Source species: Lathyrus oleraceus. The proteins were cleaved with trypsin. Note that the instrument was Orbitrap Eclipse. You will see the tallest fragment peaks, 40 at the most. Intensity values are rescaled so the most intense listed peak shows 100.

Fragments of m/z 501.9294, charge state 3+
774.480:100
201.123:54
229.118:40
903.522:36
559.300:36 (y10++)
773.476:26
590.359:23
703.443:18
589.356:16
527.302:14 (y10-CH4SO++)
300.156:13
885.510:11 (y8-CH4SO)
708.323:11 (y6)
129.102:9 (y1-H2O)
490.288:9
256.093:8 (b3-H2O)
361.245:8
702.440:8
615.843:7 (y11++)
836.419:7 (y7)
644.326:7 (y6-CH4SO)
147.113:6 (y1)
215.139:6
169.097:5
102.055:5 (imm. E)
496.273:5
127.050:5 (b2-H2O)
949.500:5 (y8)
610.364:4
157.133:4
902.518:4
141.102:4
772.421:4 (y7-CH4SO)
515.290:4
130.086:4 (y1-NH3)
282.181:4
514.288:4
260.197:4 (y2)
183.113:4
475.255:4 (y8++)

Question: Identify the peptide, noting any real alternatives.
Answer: GSELPALKGDEM(+15.99)LK
Match confidence: 0.99
Lower-ranked matches: n/a

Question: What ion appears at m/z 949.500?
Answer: m/z 949.500 is y8: the last 8 residues (LKGDEMLK), charge 1+.

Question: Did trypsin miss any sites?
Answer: 1 in total, after K8.

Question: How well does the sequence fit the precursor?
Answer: Taking 501.9290 as the calculated m/z, the error equals +0.9 ppm.